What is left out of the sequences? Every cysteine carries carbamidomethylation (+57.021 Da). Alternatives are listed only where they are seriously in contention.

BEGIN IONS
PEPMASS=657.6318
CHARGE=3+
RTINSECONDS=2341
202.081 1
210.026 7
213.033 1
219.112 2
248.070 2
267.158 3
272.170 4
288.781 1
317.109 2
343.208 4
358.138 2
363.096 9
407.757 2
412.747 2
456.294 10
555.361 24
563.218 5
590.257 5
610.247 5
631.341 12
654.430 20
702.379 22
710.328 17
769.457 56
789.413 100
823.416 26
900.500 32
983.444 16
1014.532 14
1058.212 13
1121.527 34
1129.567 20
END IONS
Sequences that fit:
  SCDISSTVNSMSAGNDVVK 90%
Mods: only the fixed ones | Elemental formula: C77H131N23O33S2 | Share of listed intensity explained: 39% | Backbone bonds with an ion: 7 of 18 | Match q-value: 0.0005 | Measured neutral mass: 1969.874 Da
Fragment annotation: 631.341 y(6); 702.379 y(7); 789.413 y(8); 1121.527 y(11); 248.070 b(2); 363.096 b(3); 563.218 b(5); 358.138 int AGND
Further peaks fit a co-eluting peptide: VSDNMDVVLAPR, charge 2, m/z 658.34; its peaks: 272.170 y(2); 343.208 y(3); 456.294 y(4); 555.361 y(5); 654.430 y(6); 769.457 y(7); 900.500 y(8); 1129.567 y(10)

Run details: Digestion was done with trypsin. The mass spectrometer was Q Exactive.